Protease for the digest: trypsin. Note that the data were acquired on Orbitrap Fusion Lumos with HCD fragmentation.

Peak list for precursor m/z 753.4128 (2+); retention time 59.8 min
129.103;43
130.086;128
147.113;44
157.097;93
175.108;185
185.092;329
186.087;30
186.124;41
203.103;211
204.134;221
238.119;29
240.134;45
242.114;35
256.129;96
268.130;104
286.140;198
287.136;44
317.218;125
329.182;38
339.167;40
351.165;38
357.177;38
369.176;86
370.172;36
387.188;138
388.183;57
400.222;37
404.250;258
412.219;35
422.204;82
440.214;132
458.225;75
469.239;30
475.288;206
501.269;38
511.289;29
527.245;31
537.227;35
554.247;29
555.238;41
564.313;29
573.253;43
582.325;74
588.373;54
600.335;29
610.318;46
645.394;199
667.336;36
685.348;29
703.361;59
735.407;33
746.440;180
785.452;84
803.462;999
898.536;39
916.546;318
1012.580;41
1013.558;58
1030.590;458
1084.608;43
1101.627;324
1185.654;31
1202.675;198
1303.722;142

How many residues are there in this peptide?
16 residues long.

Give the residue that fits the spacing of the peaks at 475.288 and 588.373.
The residue matching the gap of 113.085 is leucine or isoleucine (L/I), residue mass 113.084.

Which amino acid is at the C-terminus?
Lysine (K).

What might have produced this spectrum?
TTTTANLGTGLASLGK
P(correct): 99%

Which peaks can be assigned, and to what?
y1 147.113
y2 204.134
y3 317.218
y4 404.250
y5 475.288
y6 588.373
y7 645.394
y8 746.440
y9 803.462
y10 916.546
y11 1030.590
y12 1101.627
y13 1202.675
y14 1303.722
b2 203.103
b7 703.361
y1-H2O 129.103
y1-NH3 130.086
y2-H2O 186.124
y9-H2O 785.452
y10-H2O 898.536
y11-H2O 1012.580
y11-NH3 1013.558
y12-NH3 1084.608
y13-NH3 1185.654
b2-H2O 185.092
b3-H2O 286.140
b4-H2O 387.188
b5-H2O 458.225
b6-NH3 573.253
b7-H2O 685.348
a2 175.108
AN internal 186.087
TAN internal 287.136
LGTG internal 329.182
TTAN internal 388.183
TANL internal 400.222

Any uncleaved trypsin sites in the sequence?
It has none.

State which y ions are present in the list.
y1, y2, y3, y4, y5, y6, y7, y8, y9, y10, y11, y12, y13 and y14.

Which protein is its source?
Septum site-determining protein MinD (Moth_0542, Q2RL17), residues 17 to 32 (not unique: other genes encoding it, 1).